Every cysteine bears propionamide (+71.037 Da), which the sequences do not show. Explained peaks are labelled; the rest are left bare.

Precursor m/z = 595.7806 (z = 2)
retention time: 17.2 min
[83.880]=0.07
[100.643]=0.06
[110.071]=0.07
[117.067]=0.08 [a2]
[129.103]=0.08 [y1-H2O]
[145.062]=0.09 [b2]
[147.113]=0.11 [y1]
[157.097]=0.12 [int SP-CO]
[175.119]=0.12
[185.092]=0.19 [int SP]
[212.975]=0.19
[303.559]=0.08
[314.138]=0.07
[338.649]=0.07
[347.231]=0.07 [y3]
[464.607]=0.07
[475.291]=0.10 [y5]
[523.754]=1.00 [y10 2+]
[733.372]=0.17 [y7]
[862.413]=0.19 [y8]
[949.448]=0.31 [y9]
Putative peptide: GSPSEEEGASLK
Probability: 0.99
Mods: none
Chemical formula: C48H79N13O22
Theoretical neutral mass: 1189.5463 Da
Precursor mass error: +0.3 ppm
Share of listed intensity explained: 76%
Bonds covered: 7 of 11
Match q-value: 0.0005
Observed mass: 1189.547 Da
Order taken from the database: G1-S2, G8-A9, S10-L11

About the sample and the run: This sample is of Bos taurus origin. Cleavage enzyme: trypsin. Recorded on Q Exactive HF.